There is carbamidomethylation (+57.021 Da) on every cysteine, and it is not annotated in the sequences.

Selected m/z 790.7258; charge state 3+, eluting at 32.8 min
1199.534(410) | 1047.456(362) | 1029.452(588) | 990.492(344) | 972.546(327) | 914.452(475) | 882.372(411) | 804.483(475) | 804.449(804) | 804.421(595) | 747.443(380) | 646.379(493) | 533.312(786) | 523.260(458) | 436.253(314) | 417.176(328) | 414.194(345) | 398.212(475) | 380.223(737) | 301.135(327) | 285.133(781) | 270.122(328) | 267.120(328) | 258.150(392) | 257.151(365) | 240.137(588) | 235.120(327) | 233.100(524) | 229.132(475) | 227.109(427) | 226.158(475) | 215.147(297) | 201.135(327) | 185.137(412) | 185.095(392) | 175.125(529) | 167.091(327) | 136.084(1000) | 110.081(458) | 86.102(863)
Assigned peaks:
ion	m/z
y1 +R	175.125
y5	533.312
y6 +I	646.379
y7 +T	747.443
y8 +G	804.449
y15 2+	804.421
b8	1047.456
y2-NH3	257.151
y5-H2O 2+	258.150
y10-H2O	972.546
b7-H2O	882.372
b8-H2O	1029.452
b10-H2O	1199.534
a2	233.100
internal HFL	398.212
Assignment: EMEPLYHFLGYSVGTITASVR - 90%
Molecular formula: C108H164N26O32S; Calculated mass: 2369.1726 Da; Precursor error: -7.2 ppm; Intensity explained: 39%; Source protein: Protein translocase subunit SecA (secA, O25475); Location: 148-168

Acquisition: Sample conditions: organism: Helicobacter pylori. Protease used: trypsin.